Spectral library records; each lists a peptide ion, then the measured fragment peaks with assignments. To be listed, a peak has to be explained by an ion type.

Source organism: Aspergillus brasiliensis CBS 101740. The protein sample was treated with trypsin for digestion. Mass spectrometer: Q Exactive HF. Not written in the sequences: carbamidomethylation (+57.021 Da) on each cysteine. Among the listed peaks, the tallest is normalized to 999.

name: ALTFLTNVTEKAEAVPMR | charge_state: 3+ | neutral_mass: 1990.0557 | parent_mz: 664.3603
157.13, 999 = a2+
1131.58, 810 = y10+
403.21, 804 = y3+
723.37, 757 = y13++
773.39, 698 = y7+
221.13, 683 = internal TF-CO
779.91, 672 = y14++
185.13, 494 = b2+
573.32, 447 = y5+
249.12, 437 = internal TF
901.49, 409 = y8+
175.12, 386 = y1+
216.10, 380 = internal TN
1030.52, 320 = y9+
702.36, 287 = y6+
286.17, 286 = b3+
1558.84, 221 = y14+
903.97, 209 = y16++
Conf.: 0.99